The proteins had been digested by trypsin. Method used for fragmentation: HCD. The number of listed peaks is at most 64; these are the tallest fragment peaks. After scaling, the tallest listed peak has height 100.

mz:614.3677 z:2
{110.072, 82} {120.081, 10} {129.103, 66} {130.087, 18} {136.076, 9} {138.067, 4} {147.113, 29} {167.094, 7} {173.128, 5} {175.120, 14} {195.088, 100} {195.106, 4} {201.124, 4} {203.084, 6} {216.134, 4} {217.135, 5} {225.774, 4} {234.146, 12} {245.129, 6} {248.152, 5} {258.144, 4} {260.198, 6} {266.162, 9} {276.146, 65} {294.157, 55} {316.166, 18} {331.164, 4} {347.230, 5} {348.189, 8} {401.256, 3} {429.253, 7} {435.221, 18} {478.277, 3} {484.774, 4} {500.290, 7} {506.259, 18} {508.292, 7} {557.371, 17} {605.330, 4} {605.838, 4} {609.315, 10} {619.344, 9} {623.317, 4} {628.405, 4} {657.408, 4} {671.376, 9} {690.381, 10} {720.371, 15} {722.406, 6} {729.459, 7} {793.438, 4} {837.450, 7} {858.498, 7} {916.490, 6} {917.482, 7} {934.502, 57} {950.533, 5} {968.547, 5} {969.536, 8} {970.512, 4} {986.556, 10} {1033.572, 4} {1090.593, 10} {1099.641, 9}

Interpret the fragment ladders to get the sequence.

Precursor (2+) at m/z 614.3677: neutral mass 1226.721 Da.

Reading from the C-terminal end, the y series starts at water plus a proton (19.018):
y1 147.113: +128.095 = K
y2 260.198: +113.085 = L/I
y3 347.230: +87.032 = S
y5 557.371: +210.141 = a gap consistent with L/I + P
y6 628.405: +71.034 = A
y7 729.459: +101.054 = T
y8 858.498: +129.039 = E
y9 986.556: +128.058 = Q
y10 1099.641: +113.085 = L/I
Beyond the last y ion, up to the whole peptide (MH+): 128.09 = K

b fragments, read from the N-terminus, starting with one proton (1.007):
b? 671.376: +670.369 = a gap, left open
b? 968.547: +297.171 = a gap, left open
Delta (MH+ - H2O - last b): 241.17 = a gap consistent with K + L/I

The steps fix KLQETA(210.141 Da)SLK, where a mass stands for residues that they leave open. I and L are not distinguished.

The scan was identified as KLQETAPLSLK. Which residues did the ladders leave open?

PL weighs 210.137, for the gap of 210.141.
Calculated mass 1226.723 Da; observed 1226.721 Da.

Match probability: 99%
Fragment annotation:
129.10: y1-H2O
147.11: y1
130.09: y1-NH3
557.37: y5
986.56: y9
671.38: b6
1099.64: y10
969.54: y9-NH3
858.50: y8
729.46: y7
260.20: y2
968.55: b9
347.23: y3
950.53: b9-H2O
484.77: b9²⁺
628.41: y6
Looks chimeric with: HGVPFALASNSK (2+), giving b2 195.09, y2 234.15, b3 294.16, y3 348.19, y4 435.22, y5 506.26, b6 609.32, y6 619.34, y7 690.38, b7 722.41, b8 793.44, y8 837.45, y9 934.50, y10 1033.57, y11 1090.59